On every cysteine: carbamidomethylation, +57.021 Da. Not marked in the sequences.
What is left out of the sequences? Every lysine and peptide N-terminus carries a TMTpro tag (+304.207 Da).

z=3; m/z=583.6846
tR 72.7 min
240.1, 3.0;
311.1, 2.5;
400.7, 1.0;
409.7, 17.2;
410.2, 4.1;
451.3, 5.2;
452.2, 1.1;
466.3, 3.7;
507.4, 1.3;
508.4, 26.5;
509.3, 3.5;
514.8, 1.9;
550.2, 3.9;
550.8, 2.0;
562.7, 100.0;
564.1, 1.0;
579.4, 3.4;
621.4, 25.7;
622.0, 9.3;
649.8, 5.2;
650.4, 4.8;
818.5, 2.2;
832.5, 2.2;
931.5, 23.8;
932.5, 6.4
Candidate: LLGEDVPAAAGK
Posterior probability: 99%
Modifications: only the fixed ones | Theoretical neutral mass: 1748.0329 Da | Mass error: -0.5 ppm | Share of listed intensity explained: 52% | Protein's organism: Streptomyces formicae | Observed mass: 1748.032 Da
Peak assignments: [(451.3, "y1"), (508.4, "y2"), (579.4, "y3"), (650.4, "y4"), (818.5, "y6"), (409.7, "y6(2+)"), (832.5, "b5"), (931.5, "b6"), (466.3, "b6(2+)"), (550.2, "b8(2+)"), (621.4, "b10(2+)"), (649.8, "b11(2+)"), (452.2, "y1 isotope"), (509.3, "y2 isotope"), (932.5, "b6 isotope")]

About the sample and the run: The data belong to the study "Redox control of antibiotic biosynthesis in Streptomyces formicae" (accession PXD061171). Biological source: Streptomyces formicae. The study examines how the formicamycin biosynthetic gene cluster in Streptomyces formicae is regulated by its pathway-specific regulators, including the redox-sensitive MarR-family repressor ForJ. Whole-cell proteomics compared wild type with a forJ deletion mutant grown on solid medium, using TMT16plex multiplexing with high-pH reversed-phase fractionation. Sample conditions: material: whole-cell biomass; medium: SFM agar; time: 5 days growth. Enzymatic digestion was performed using trypsin. Mass spectrometer: Orbitrap Eclipse. Fragmentation method: CID. Low-resolution MS/MS; allow 0.5 m/z on fragment masses.